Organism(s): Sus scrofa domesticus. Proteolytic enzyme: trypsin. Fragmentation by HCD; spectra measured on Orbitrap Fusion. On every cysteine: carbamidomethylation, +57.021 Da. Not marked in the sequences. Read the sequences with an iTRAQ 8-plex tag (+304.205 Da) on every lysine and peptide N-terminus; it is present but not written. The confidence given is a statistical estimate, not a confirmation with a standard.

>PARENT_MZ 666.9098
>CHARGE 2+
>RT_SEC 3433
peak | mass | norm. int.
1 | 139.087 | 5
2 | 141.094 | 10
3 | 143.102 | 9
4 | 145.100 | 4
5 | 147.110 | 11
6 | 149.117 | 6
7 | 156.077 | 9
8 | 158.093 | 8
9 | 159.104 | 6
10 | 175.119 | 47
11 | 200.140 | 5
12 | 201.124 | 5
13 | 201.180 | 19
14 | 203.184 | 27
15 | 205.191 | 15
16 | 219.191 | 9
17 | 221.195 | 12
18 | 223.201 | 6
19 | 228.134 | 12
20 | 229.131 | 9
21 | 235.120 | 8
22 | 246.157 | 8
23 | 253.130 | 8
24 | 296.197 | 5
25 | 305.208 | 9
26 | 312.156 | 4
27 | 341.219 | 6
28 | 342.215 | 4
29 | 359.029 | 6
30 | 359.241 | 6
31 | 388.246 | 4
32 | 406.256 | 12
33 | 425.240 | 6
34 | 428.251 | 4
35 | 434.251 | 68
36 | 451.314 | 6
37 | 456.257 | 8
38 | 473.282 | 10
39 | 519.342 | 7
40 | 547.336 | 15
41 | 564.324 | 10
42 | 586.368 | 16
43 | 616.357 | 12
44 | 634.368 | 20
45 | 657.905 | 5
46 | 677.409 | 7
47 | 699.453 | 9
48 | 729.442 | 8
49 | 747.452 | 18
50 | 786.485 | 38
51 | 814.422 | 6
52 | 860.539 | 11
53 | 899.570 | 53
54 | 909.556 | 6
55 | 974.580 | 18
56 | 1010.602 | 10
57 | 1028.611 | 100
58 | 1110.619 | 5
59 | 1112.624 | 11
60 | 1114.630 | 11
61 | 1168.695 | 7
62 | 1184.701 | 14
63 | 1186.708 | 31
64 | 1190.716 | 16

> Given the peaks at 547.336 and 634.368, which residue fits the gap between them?
Gap: 87.032 | Match: serine (S) | Residue mass: 87.032

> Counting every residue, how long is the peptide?
The peptide has 9 residues.

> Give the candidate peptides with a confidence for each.
EISILNIAR (confidence 0.99)

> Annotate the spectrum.
158.093 is y1-NH3; 175.119 is y1; 200.140 is internal LN-CO; 201.124 is internal IS; 228.134 is internal LN; 229.131 is y2-NH3; 246.157 is y2; 341.219 is internal ILN; 342.215 is y3-NH3; 359.241 is y3; 406.256 is a1; 428.251 is internal SILN; 434.251 is b1; 456.257 is y4-NH3; 473.282 is y4; 519.342 is a2; 547.336 is b2; 586.368 is y5; 616.357 is b3-H2O; 634.368 is b3; 657.905 is precursor-H2O^2; 699.453 is y6; 729.442 is b4-H2O; 747.452 is b4; 786.485 is y7; 860.539 is b5; 899.570 is y8; 974.580 is b6

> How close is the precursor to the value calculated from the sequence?
Theoretical m/z 666.9113; mass error -2.2 ppm.

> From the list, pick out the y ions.
y1, y2, y3, y4, y5, y6, y7 and y8.

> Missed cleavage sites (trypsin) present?
No, none.

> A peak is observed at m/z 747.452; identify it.
The m/z 747.452 peak is b4, meaning the first 4 residues (EISI), charge 1+.